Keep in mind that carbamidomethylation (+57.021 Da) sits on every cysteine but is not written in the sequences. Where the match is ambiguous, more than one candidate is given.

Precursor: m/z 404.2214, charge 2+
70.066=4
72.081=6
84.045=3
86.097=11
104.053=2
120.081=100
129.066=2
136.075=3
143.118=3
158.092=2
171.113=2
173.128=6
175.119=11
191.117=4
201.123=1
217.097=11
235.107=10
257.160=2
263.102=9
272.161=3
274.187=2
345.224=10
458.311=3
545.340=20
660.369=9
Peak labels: y1 175.119, y2 274.187, y3 345.224, y4 458.311, y5 545.340, y6 660.369, b2 263.102, y1-NH3 158.092, y2-NH3 257.160, a2 235.107, AV-CO internal 143.118, AV internal 171.113, SL-CO internal 173.128, SL internal 201.123, SLA internal 272.161, imm. V 72.081, imm. L/I 86.097, imm. F 120.081
Best hit: FDSLAVR, 99%
Chemical formula: C36H58N10O11
Calculated mass: 806.4287 Da
Backbone bonds with an ion: 6 of 6
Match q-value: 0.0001
Order not fixed by the main ion series: none

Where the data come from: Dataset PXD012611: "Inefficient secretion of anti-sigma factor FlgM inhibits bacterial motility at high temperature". Species of origin: Escherichia coli. Conditions of this sample: run type: fraction series; material: cells; pool: peptides of all growth temperatures (37°C and 42°C); extract: high pH reversed-phase peptide fraction. Protease used: trypsin. Spectra from Q Exactive.